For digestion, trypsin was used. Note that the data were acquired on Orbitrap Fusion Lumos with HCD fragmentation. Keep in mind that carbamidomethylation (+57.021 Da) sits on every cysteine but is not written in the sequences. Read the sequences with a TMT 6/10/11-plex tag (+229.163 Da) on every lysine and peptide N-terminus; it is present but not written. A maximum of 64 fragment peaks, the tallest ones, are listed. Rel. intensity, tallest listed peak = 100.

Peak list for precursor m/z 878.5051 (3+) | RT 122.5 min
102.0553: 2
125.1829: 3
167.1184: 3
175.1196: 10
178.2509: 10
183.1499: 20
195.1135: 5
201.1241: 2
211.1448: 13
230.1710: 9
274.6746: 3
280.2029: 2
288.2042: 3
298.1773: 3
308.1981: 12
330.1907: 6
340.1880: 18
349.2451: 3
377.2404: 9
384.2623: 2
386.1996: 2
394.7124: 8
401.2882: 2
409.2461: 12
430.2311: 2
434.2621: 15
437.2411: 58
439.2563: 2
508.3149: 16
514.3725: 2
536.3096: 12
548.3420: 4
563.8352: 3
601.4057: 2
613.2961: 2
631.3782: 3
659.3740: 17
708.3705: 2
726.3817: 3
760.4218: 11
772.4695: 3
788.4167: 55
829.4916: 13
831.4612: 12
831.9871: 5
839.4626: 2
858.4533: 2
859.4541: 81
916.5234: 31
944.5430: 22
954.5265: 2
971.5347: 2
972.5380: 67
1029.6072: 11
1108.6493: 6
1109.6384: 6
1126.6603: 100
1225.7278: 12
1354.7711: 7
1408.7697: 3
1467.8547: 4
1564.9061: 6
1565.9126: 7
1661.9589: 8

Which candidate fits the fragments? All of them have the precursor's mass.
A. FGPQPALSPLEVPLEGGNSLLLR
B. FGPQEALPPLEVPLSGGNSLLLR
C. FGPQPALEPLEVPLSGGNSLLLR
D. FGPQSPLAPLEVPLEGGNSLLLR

It's B: FGPQEALPPLEVPLSGGNSLLLR. Matching the b and y ions to the spectrum gives 11 for A, 23 for B, 19 for C and 12 for D.

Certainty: 0.99
Explained peaks: y1 at 175.12; y2 at 288.20; y3 at 401.29; y4 at 514.37; y5 at 601.41; y7 at 772.47; y8 at 829.49; y9 at 916.52; y10 at 1029.61; y11 at 1126.66; y11^2 at 563.84; y12 at 1225.73; y13 at 1354.77; y14 at 1467.85; y15 at 1564.91; y16 at 1661.96; b1 at 377.24; b2 at 434.26; b4 at 659.37; b5 at 788.42; b6 at 859.45; b7 at 972.54; b11 at 1408.77; y3-NH3 at 384.26; y11-H2O at 1108.65; y11-NH3 at 1109.64; b7-H2O at 954.53; a1 at 349.25; a4 at 631.38; a5 at 760.42; a6 at 831.46; a7 at 944.54; internal PP-CO at 167.12; internal LP-CO at 183.15; internal PP at 195.11; internal LS at 201.12; internal LP at 211.14; internal PLS at 298.18; internal LPP at 308.20; internal PLE at 340.19; internal PPLE at 437.24; internal PLEV at 439.26; internal PPLEV at 536.31; E immonium at 102.06; intact tag at 230.17; y15 isotope at 1565.91